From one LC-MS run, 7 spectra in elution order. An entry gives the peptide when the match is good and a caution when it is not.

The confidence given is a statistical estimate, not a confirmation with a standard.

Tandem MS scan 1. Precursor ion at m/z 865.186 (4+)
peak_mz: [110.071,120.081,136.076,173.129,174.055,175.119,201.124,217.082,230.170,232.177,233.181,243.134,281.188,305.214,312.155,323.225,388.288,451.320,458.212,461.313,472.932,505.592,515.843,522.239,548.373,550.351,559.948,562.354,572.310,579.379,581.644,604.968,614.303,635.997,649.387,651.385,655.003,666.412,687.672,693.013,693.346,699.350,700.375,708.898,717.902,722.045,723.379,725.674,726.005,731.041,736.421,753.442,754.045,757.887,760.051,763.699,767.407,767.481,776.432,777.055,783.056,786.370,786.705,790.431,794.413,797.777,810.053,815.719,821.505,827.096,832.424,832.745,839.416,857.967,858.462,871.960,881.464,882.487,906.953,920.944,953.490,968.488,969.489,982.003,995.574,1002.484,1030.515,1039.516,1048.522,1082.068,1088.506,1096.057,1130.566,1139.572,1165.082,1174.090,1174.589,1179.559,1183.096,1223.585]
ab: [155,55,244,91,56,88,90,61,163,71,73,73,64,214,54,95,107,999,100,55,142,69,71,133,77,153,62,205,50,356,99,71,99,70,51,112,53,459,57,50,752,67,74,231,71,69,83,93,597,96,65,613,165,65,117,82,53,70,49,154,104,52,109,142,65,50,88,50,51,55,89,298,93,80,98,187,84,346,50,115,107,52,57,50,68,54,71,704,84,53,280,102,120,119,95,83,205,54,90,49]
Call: [+304.2071]-RK[+304.2071]HS[+79.9663]SDDYYYGDISSLESSQK[+304.2071] 0.90; alternatively [+304.2071]-RK[+304.2071]HSS[+79.9663]DDYYYGDISSLESSQK[+304.2071] 0.05
Fragment assignments for the leading candidate:
451.320	y1+
1039.516	b12-H3PO4++
753.442	y4+
726.005	b12+++
666.412	y3+
579.379	y2+
882.487	y5+
1088.506	b12++
136.076	immonium Y
708.898	b7-H3PO4++
305.214	tag ion
562.354	y2-NH3+
871.960	b9-H3PO4++
110.071	immonium H
550.351	b4-H3PO4++
790.431	b8-H3PO4++
1139.572	b14-H3PO4++
920.944	b9++
651.385	b6-H3PO4++
953.490	b10-H3PO4++
1096.057	b13-H3PO4++
614.303	b9+++
839.416	b8++
173.129	internal IS-CO
201.124	internal IS
1183.096	b15-H3PO4++
763.699	b13+++
700.375	b6++
243.134	internal LE
515.843	b3++
505.592	b7+++
995.574	y6+
736.421	y4-NH3+
757.887	b7++
559.948	b8+++
217.082	internal ES
687.672	b11+++
461.313	b1+
1002.484	b10++
1179.559	b14-H2O++
649.387	y3-NH3+
982.003	b11-H3PO4++

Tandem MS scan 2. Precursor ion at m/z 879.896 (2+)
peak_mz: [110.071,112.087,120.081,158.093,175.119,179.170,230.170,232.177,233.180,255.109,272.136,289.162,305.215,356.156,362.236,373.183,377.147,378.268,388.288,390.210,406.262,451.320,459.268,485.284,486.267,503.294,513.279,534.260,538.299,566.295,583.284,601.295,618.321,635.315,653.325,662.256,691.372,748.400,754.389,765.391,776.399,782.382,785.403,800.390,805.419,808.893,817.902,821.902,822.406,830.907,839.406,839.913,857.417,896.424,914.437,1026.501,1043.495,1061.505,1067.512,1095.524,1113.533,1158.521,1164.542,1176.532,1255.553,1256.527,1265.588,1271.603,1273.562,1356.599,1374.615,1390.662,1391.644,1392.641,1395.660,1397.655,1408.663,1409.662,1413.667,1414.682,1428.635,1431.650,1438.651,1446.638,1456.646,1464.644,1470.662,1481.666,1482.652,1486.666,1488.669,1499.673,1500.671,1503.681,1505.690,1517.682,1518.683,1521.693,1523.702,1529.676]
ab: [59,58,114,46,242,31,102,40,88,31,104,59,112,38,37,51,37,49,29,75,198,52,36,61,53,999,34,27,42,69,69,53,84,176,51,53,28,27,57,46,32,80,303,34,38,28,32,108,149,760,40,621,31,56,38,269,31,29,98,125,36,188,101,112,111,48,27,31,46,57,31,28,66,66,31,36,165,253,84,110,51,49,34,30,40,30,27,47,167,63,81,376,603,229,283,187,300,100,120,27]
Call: [+304.2071]-TC[+57.0215]S[+79.9663]FGGFDLTNR 0.99
Fragment assignments:
503.294	y4+
830.907	p-H3PO4++
1026.501	y9+
175.119	y1+
406.262	b1+
1158.521	b8-H3PO4+
635.315	b3-H3PO4+
822.406	y7+
1095.524	y10-H3PO4+
120.081	immonium F
305.215	tag ion
1255.553	y11-H3PO4+
272.136	y2-NH3+
618.321	y5+
782.382	b4-H3PO4+
390.210	y3+
566.295	b2+
485.284	y4-H2O+
289.162	y2+
112.087	immonium R-NH3
896.424	b6-H3PO4+
601.295	y5-NH3+
486.267	y4-NH3+
373.183	y3-NH3+
378.268	a1+
765.391	y6+
158.093	y1-NH3+
538.299	a2+
839.406	b5-H3PO4+
377.147	internal GGFD
1043.495	b7-H3PO4+
1271.603	b9-H3PO4+

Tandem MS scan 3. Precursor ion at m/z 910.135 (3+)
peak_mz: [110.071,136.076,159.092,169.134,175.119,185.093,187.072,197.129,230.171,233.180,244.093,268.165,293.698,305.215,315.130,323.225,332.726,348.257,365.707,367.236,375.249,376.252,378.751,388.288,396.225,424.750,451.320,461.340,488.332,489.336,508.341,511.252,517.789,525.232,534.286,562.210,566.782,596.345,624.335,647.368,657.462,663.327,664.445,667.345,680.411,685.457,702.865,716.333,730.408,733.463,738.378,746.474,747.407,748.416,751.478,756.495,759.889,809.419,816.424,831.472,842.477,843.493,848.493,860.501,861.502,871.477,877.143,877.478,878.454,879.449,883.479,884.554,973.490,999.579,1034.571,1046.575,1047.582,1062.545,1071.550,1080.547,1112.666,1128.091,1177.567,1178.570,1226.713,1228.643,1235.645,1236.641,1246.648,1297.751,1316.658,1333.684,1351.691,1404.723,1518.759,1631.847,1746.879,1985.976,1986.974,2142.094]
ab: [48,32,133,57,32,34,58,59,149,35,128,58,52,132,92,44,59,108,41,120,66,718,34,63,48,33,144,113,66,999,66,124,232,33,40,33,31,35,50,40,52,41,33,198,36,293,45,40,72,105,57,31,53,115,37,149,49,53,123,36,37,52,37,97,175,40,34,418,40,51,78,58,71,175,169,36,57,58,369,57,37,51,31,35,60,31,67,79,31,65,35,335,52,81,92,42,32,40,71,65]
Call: [+304.2071]-AIPVAQDLNAPSDWDS[+79.9663]RGK[+304.2071] 0.99
Fragment assignments:
489.336	b2+
376.252	b1+
877.478	p-H3PO4+++
1071.550	y17-H3PO4++
1333.684	y9-H3PO4+
685.457	b4+
517.789	y6-H3PO4++
667.345	y9-H3PO4++
999.579	b7+
1034.571	y6-H3PO4+
756.495	b5+
451.320	y1+
159.092	immonium W
305.215	tag ion
244.093	internal QD
511.252	internal PVAQD
816.424	y12-H3PO4++
367.236	y4-H3PO4++
461.340	a2+
348.257	a1+
733.463	y4-H3PO4+
315.130	internal AQD
1518.759	y11-H3PO4+
1404.723	y10-H3PO4+
1236.641	y8-H3PO4+
973.490	y15-H3PO4++
508.341	y2+
1297.751	b10+
2142.094	y17-H3PO4+
1226.713	b9+
197.129	internal PV
332.726	y3++
268.165	internal PVA
884.554	b6+
169.134	internal PV-CO
657.462	a4+
1128.091	y18-H3PO4++
624.335	internal PVAQDL
759.889	y11-H3PO4++
396.225	internal PVAQ
702.865	y10-H3PO4++
1631.847	y12-H3PO4+
716.333	y9++
848.493	y5-H3PO4+
1112.666	b8+
185.093	internal PS
424.750	y5-H3PO4++
664.445	y3+
1746.879	y13-H3PO4+
566.782	y6++

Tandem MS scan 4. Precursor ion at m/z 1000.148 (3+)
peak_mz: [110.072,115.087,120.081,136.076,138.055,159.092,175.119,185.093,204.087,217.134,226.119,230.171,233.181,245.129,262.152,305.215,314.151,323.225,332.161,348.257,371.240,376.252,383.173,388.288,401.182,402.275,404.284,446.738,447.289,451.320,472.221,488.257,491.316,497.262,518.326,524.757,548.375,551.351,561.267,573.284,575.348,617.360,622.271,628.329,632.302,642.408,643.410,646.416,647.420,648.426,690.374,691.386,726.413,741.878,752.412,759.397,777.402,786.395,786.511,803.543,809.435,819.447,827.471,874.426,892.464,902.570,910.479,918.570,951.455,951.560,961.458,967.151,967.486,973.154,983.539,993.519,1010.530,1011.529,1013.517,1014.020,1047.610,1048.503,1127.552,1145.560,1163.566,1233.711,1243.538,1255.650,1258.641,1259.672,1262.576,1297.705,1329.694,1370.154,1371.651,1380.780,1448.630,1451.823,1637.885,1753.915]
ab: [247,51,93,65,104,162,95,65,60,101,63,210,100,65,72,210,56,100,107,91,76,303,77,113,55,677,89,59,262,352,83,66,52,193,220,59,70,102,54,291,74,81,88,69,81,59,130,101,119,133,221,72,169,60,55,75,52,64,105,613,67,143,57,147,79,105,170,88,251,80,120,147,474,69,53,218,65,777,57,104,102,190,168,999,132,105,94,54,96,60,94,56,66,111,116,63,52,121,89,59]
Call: [+304.2071]-VSSSSGTTPFSSAAALPPGS[+79.9663]YASLESR 0.50; alternatively [+304.2071]-VSSSSGTTPFSSAAALPPGSYAS[+79.9663]LESR 0.45
Fragment assignments for the leading candidate:
1145.560	y11-H3PO4+
1011.529	b8+
967.486	p-H3PO4+++
573.284	y11-H3PO4++
951.455	y9-H3PO4+
993.519	b8-H2O+
305.215	tag ion
1048.503	y10-H3PO4+
910.479	b7+
332.161	internal PFS
1258.641	y12-H3PO4+
175.119	y1+
1243.538	y11+
120.081	immonium F
404.284	b1+
622.271	y11++
892.464	b7-H2O+
262.152	y2+
809.435	b6+
1329.694	y13-H3PO4+
136.076	immonium Y
524.757	y10-H3PO4++
314.151	internal PFS-H2O
752.412	b5+
561.267	internal PFSSAA
1255.650	b10+
983.539	a8+
491.316	b2+

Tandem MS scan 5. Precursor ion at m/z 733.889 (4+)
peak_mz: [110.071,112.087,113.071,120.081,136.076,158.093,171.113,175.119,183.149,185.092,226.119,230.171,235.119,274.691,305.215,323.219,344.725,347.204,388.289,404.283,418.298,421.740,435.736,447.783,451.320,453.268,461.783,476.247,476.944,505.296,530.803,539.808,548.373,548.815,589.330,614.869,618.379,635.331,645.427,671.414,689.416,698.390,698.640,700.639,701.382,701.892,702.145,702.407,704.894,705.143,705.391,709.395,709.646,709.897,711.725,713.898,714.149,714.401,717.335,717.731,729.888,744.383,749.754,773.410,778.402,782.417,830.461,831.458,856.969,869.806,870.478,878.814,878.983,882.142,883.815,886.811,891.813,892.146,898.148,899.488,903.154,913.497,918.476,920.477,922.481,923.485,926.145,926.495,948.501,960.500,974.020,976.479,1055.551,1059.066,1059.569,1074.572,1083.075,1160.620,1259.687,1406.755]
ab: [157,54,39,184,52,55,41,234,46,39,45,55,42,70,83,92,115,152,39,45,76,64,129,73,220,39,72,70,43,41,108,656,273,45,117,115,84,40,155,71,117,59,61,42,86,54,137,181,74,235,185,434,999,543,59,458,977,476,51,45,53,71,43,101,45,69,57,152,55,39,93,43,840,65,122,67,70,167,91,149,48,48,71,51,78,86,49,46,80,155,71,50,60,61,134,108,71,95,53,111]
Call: [+304.2071]-VQRPHSS[+79.9663]PPRFVTVEELLETAR 0.99
Fragment assignments:
709.646	p-H3PO4++++ 13C
878.983	y15++
539.808	b7-H3PO4++
709.897	p-H3PO4++++ 13C2
709.395	p-H3PO4++++
175.119	y1+
120.081	immonium F
110.071	immonium H
960.500	y8+
347.204	y3+
831.458	y7+
1059.569	y9+
589.330	y5+
344.725	b3++
1406.755	y12+
773.410	y13-NH3++
1160.620	y10+
870.478	y15-NH3++
305.215	tag ion
461.783	b5++
744.383	b16+++
671.414	b3-NH3+
476.247	y4+
830.461	y14++
158.093	y1-NH3+
112.087	immonium R-NH3
1259.687	y11+
913.497	y16-H3PO4++
404.283	b1+
505.296	b6++
453.268	b5-NH3++

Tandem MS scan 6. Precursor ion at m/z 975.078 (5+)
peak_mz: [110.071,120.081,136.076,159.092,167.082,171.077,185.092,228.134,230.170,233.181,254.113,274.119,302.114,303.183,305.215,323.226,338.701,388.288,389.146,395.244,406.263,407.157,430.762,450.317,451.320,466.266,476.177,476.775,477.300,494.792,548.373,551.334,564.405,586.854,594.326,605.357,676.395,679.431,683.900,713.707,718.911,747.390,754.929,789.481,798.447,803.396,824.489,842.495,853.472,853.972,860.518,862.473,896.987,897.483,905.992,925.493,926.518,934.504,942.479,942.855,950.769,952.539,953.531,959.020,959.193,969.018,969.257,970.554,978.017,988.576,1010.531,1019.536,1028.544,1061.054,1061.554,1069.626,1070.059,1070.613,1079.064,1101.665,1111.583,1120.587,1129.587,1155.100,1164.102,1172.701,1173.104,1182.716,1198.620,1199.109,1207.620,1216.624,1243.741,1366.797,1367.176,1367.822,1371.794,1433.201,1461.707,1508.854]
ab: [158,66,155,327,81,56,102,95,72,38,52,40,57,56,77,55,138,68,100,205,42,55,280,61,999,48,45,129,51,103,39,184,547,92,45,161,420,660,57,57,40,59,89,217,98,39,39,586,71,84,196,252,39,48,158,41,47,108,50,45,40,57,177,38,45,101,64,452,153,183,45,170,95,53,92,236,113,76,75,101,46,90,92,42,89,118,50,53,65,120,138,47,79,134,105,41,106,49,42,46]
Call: [+304.2071]-TAQALAQLAAQHSQSGSTTTSSWDMGSTTQS[+79.9663]PSLVQYDLK[+304.2071] 0.60; alternatively [+304.2071]-TAQALAQLAAQHSQSGSTTTSSWDMGS[+79.9663]TTQSPSLVQYDLK[+304.2071] 0.15; alternatively [+304.2071]-TAQALAQLAAQHSQSGSTTTSSWDMGSTT[+79.9663]QSPSLVQYDLK[+304.2071] 0.05; alternatively [+304.2071]-TAQALAQLAAQHSQSGSTTTSSWDMGST[+79.9663]TQSPSLVQYDLK[+304.2071] 0.05
Fragment assignments for the leading candidate:
451.320	y1+
679.431	y3+
842.495	y4+
564.405	y2+
970.554	y5+
676.395	b4+
159.092	immonium W
862.473	b14++
1069.626	y6+
789.481	b5+
860.518	b6+
988.576	b7+
953.531	y5-NH3+
1019.536	b18-H2O++
605.357	b3+
905.992	b15++
110.071	immonium H
136.076	immonium Y
978.017	b17++
1207.620	b22-H2O++
1366.797	y9+
476.775	y5-H2O++
1172.701	b9+
1070.059	b19-H2O++
934.504	b16++
1371.794	b11+
1367.176	b24++
185.092	internal PS
969.018	b17-H2O++
1101.665	b8+
389.146	internal SWD
798.447	b13++
1028.544	b18++
228.134	internal VQ
1129.587	b20++
1120.587	b20-H2O++
1164.102	b21-H2O++
754.929	b12++
853.972	b14-H2O++ 13C
167.082	internal PS-H2O
1243.741	b10+
305.215	tag ion
1079.064	b19++
853.472	b14-H2O++
302.114	internal WD
952.539	y5-H2O+
683.900	y9++
407.157	internal QYD
1182.716	y7+
477.300	b2+
1173.104	b21++
897.483	b15-NH3++
1216.624	b22++
1508.854	b12+
476.177	internal SSWD
406.263	b1+
925.493	b16-H2O++
274.119	internal SW
824.489	y4-H2O+
896.987	b15-H2O++

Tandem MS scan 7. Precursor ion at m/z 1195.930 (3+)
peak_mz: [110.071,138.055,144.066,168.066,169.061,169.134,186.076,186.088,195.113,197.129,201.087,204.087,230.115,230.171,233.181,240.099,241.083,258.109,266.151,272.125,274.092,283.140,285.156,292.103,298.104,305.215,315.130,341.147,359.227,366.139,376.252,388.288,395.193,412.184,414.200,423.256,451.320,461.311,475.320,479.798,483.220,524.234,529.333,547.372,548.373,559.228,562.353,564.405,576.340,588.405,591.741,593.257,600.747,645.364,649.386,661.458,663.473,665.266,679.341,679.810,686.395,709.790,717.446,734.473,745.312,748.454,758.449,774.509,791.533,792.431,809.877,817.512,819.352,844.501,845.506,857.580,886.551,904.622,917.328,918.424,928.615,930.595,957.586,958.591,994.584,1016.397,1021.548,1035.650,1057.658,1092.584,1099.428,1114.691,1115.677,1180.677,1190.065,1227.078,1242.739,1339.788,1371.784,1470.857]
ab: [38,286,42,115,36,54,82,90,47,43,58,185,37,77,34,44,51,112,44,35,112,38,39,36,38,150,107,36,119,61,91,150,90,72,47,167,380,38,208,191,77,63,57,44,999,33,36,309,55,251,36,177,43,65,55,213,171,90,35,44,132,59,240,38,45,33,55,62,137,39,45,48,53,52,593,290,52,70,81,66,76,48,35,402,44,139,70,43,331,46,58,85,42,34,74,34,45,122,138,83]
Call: [+304.2071]-RDSIC[+57.0215]SSVS[+79.9663]LESSAAETQEEMLQVLK[+304.2071] 0.30; alternatively [+304.2071]-RDSIC[+57.0215]SSVSLESSAAET[+79.9663]QEEMLQVLK[+304.2071] 0.10; alternatively [+304.2071]-RDSIC[+57.0215]SS[+79.9663]VSLESSAAETQEEMLQVLK[+304.2071] 0.10; alternatively [+304.2071]-RDS[+79.9663]IC[+57.0215]SSVSLESSAAETQEEMLQVLK[+304.2071] 0.10
Fragment assignments for the leading candidate:
451.320	y1+
564.405	y2+
663.473	y3+
305.215	tag ion
791.533	y4+
904.622	y5+
645.364	b3-H2O+
774.509	y4-NH3+
576.340	b2+
758.449	b4-H2O+
809.877	b11++
679.810	b9-H2O++
1035.650	y6+
1227.078	b20-H3PO4++

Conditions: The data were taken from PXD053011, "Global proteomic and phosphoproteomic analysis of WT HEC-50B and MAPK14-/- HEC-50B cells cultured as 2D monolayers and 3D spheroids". Sample source (organism): Homo sapiens. Sample details: strain: HEC-50B; material: cells; time: 12 days culture; extract: phosphopeptides (Fe-NTA enrichment); mixed conditions: wild type and MAPK14 knockout, 2D monolayer and 3D spheroid; fraction: 3. Enzyme used for proteolysis: trypsin. The fragmentation method was HCD, and the measurements were made on Orbitrap Exploris 480.